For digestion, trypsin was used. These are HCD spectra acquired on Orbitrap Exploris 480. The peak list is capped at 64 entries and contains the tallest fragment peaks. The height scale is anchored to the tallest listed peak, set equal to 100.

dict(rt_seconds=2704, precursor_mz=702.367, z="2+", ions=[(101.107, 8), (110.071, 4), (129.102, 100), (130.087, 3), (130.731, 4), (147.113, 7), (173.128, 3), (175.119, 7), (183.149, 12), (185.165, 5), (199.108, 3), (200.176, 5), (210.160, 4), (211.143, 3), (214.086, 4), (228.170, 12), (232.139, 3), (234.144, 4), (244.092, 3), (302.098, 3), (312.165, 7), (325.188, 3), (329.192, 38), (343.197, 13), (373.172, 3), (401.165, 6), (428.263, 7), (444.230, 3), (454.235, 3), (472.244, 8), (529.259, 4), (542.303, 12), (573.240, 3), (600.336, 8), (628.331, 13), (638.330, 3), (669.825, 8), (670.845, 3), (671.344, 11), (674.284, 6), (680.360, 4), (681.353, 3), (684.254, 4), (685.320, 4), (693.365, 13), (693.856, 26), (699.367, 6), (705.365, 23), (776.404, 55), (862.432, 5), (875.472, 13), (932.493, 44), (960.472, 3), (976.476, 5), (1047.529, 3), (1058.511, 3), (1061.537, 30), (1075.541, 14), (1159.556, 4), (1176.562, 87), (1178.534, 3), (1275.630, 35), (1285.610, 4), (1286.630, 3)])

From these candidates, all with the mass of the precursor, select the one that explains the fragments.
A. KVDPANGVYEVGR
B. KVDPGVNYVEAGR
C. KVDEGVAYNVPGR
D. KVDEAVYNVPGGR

C
b and y ions that find a matching peak: 8 for A, 9 for B, 21 for C and 10 for D.

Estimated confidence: secure, 99%
Peak annotations: 175.12 [y1], 232.14 [y2], 329.19 [y3], 428.26 [y4], 542.30 [y5], 705.37 [y6], 776.40 [y7], 875.47 [y8], 932.49 [y9], 1061.54 [y10], 1176.56 [y11], 1275.63 [y12], 228.17 [b2], 343.20 [b3], 472.24 [b4], 529.26 [b5], 628.33 [b6], 699.37 [b7], 862.43 [b8], 976.48 [b9], 1075.54 [b10], 312.17 [y3-NH3], 210.16 [b2-H2O], 211.14 [b2-NH3], 325.19 [b3-H2O], 681.35 [b7-H2O], 1058.51 [b10-NH3], 101.11 [a1], 200.18 [a2], 600.34 [a6], 693.37 [prec-H2O^2], 693.86 [prec-NH3^2], 302.10 [DEG internal], 401.17 [VDEG internal]